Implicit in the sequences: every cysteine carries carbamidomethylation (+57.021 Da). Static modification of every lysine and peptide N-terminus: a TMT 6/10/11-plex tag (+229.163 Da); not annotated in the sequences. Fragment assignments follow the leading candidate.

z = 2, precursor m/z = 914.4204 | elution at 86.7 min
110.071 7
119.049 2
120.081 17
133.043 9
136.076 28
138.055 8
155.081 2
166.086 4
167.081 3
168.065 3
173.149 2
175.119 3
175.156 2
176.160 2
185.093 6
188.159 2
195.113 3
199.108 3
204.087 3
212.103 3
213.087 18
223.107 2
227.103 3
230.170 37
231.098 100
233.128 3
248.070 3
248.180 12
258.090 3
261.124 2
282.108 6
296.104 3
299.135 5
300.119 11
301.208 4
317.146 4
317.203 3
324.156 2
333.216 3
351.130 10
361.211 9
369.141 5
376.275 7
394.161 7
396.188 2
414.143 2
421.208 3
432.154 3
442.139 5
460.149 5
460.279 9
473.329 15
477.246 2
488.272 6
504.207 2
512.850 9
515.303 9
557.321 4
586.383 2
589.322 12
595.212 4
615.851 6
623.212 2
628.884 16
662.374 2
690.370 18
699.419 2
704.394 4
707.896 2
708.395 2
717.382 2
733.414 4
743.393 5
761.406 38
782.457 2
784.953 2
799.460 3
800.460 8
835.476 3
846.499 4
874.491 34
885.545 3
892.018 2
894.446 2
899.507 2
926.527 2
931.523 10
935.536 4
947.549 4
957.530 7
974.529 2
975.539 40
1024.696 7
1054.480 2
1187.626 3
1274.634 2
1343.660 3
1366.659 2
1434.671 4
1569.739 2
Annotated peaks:
| m/z | ion |
|---|---|
| 133.04 | imm. C(cam) |
| 136.08 | imm. Y |
| 199.11 | internal TP |
| 213.09 | y2-H2O+ |
| 230.17 | intact tag |
| 231.10 | y2+ |
| 233.13 | internal YP-CO |
| 248.07 | internal SC |
| 261.12 | internal YP |
| 282.11 | internal PDS-H2O |
| 300.12 | internal PDS |
| 333.22 | a1+ |
| 361.21 | b1+ |
| 394.16 | y3+ |
| 460.15 | internal PDSC |
| 460.28 | b2+ |
| 589.32 | b3+ |
| 623.21 | y5-H2O+ |
| 662.37 | a4+ |
| 690.37 | b4+ |
| 733.41 | a5+ |
| 743.39 | b5-H2O+ |
| 761.41 | b5+ |
| 846.50 | a6+ |
| 874.49 | b6+ |
| 947.55 | a7+ |
| 957.53 | b7-H2O+ |
| 975.54 | b7+ |
| 1187.63 | b9+ |
| 1434.67 | b11+ |
Possible identities:
1. MVETALTPDSCYPD, probability 0.99
Elemental formula: C75[13C]4H123N16[15N]O28S2
Error: -0.4 ppm
Intensity explained: 59%
Backbone bonds with an ion: 10 of 13
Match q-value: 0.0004
Source protein: Joining chain of multimeric IgA and IgM (JCHAIN, A0AAA9SFD8)
Taxon: Bos taurus
Observed mass: 1826.826 Da
Order not fixed by the main ion series: P8-D9, S10-C11, P13-D14

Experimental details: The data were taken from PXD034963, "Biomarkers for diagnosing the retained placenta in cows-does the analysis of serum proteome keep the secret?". The sample comes from Bos taurus. Conditions of this sample: material: serum; time: 12-24 h after calving; mixed groups: retained placenta and physiologic puerperium samples plus pooled internal standard. The digest was prepared with trypsin. Instrument = Q Exactive.